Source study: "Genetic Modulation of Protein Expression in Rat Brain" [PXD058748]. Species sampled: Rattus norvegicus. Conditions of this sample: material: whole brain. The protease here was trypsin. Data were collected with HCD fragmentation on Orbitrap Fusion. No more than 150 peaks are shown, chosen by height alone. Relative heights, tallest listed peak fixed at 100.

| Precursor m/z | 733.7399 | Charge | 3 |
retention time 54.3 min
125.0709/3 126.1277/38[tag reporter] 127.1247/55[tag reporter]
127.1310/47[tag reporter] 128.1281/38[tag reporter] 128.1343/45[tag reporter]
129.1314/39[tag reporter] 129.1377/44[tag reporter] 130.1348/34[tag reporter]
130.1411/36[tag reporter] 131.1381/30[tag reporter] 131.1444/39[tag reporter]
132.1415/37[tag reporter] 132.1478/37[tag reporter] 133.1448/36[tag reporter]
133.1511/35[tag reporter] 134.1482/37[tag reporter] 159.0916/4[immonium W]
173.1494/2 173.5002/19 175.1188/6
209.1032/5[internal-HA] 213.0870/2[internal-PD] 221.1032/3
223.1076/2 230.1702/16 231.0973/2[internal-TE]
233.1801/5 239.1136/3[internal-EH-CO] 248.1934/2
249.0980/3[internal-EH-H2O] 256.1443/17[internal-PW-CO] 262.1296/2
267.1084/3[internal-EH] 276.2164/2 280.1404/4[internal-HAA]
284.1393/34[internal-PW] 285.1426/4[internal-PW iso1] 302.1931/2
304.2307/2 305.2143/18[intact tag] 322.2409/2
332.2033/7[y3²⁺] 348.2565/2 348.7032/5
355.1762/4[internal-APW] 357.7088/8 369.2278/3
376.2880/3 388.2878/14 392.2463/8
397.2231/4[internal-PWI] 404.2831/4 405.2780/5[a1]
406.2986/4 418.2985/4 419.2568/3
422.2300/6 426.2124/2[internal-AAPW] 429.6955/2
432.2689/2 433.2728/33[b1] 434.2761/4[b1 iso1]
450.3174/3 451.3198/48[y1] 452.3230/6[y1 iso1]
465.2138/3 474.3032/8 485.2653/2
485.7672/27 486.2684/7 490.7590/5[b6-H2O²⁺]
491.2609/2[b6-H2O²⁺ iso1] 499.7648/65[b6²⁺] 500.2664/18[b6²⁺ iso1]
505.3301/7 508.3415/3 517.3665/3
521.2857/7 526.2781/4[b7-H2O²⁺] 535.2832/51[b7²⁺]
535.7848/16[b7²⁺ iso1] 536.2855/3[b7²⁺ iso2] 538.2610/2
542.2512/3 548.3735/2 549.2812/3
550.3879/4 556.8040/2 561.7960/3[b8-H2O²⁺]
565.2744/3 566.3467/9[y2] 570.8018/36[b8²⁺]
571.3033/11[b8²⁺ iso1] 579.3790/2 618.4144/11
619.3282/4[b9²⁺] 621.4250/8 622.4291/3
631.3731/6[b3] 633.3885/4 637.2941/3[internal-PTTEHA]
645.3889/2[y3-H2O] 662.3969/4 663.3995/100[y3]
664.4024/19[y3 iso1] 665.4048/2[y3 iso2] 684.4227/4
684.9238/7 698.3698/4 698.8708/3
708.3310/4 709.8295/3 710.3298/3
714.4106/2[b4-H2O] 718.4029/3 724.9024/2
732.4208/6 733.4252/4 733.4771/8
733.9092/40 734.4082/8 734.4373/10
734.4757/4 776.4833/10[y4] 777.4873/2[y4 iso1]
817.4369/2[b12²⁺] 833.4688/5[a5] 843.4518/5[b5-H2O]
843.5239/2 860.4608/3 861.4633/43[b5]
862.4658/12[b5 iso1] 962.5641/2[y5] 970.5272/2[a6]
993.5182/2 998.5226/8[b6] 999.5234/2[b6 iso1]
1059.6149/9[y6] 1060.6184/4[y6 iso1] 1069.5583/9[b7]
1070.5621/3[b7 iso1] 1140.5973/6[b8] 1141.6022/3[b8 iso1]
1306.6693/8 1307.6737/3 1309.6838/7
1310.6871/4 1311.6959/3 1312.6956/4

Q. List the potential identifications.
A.
#1 (+304.21)-QPTTEHAAPWIPDK(+304.21)	99%